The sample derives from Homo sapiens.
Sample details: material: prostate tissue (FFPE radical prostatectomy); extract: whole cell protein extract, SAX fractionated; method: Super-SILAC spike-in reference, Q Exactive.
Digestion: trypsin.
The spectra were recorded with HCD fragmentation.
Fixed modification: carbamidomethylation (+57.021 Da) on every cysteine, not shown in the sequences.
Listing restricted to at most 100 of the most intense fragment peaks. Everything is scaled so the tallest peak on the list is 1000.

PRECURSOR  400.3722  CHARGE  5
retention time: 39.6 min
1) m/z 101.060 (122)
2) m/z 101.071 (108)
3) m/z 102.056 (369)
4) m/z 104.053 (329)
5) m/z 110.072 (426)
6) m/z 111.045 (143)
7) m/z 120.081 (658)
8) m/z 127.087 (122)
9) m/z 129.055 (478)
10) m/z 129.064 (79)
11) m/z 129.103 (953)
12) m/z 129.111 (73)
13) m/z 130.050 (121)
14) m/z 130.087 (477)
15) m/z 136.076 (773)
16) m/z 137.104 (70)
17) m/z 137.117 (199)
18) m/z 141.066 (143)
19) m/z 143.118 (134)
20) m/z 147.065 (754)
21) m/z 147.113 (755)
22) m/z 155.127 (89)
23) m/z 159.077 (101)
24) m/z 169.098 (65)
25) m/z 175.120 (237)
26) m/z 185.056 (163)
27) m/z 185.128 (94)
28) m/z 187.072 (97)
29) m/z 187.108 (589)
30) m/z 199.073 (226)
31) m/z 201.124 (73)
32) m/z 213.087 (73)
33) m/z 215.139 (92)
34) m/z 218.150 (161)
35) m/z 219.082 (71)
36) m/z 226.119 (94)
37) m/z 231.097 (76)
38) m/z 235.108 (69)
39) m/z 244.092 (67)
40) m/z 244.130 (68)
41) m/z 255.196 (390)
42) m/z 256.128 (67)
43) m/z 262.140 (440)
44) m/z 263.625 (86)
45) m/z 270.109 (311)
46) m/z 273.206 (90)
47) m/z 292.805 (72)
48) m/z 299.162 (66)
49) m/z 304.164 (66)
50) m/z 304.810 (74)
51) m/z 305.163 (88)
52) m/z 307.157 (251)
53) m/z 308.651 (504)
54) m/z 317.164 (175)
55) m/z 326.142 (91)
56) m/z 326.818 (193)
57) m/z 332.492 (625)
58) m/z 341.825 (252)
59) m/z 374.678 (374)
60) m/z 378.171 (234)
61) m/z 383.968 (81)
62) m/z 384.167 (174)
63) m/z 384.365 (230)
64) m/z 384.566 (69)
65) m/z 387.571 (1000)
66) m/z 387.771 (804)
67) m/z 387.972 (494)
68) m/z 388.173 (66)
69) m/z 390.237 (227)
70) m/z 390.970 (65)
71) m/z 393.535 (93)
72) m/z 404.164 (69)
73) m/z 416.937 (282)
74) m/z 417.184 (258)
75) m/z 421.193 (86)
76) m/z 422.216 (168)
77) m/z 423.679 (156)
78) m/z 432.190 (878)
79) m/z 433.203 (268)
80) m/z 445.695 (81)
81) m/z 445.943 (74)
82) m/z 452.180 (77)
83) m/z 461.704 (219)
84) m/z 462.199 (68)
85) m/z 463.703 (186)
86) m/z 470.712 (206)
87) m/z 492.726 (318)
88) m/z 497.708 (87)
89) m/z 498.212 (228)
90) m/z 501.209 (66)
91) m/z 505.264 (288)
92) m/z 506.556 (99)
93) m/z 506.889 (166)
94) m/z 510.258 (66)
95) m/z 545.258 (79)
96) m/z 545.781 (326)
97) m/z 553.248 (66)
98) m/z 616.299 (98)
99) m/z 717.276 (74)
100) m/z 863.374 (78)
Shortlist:
1) M(+15.99)ADFHKEEMDDQDKDK (80%)
2) MADFHKEEM(+15.99)DDQDKDK (15%)
Positional isomers that this scan does not fully resolve.
Protein's organism: Homo sapiens; Neutral mass: 1996.825 Da
Annotation (best match):
147.113 → y1 +K
262.140 → y2 +D
390.237 → y3 +K
505.264 → y4 +D
317.164 → y5++ +Q
374.678 → y6++ +D
863.374 → y7 +D
432.190 → y7++
497.708 → y8++ +M
506.556 → y12+++
219.082 → b2 +M(+15.99)A
129.103 → y1-H2O
130.087 → y1-NH3
244.130 → y2-H2O
187.108 → y3-NH3++
616.299 → y5-NH3
308.651 → y5-NH3++
423.679 → y7-NH3++
270.109 → b3-CH4SO
387.571 → precursor-CH4SO^5
101.071 → imm Q
102.056 → imm E
104.053 → imm M
110.072 → imm H
120.081 → imm F
387.771 → precursor-CH4SO^5 isotope
387.972 → precursor-CH4SO^5 2nd isotope
388.173 → precursor-CH4SO^5 3rd isotope
506.889 → y12+++ isotope